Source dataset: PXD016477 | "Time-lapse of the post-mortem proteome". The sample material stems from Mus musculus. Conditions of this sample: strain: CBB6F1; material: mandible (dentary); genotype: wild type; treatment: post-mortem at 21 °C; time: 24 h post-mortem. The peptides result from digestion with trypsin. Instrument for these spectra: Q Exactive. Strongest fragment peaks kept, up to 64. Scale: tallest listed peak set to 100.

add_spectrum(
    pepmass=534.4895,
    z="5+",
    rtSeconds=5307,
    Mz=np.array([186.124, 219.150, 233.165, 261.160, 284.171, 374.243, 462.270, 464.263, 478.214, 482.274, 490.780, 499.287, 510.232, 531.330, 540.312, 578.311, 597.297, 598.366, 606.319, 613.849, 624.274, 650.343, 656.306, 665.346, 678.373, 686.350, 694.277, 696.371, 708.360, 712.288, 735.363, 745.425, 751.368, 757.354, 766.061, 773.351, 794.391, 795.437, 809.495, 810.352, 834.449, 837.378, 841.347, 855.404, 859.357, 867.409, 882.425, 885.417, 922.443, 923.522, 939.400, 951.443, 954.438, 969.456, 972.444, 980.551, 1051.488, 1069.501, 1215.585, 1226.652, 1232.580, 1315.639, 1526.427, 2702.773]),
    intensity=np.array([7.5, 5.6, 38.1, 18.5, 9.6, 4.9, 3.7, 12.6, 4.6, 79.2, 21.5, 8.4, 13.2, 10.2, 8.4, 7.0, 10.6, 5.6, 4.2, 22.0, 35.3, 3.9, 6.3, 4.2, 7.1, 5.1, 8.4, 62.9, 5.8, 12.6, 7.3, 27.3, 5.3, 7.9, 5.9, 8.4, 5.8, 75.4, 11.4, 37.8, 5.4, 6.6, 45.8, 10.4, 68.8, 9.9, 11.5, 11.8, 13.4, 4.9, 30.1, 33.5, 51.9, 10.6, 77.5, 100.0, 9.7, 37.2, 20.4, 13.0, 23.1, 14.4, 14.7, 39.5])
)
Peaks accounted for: y2 at 284.171, y4 at 482.274, y5 at 597.297, y6 at 696.371, y7 at 795.437, y8 at 923.522, y8 2+ at 462.270, y9 at 980.551, y9 2+ at 490.780, y10 2+ at 540.312, y11 2+ at 613.849, b2 at 261.160, b3 at 374.243, b10 at 1232.580, y4-H2O at 464.263, b10-NH3 at 1215.585, a2 at 233.165
Ranked matches: {"FIIFEEHTQSPIFVGKVVDPTHK": 0.50, "FIIFEEHTQSPLFVGKVVDPTHK": 0.50}
The I/L forms fit the peaks equally well.
Precursor neutral mass: 2667.411 Da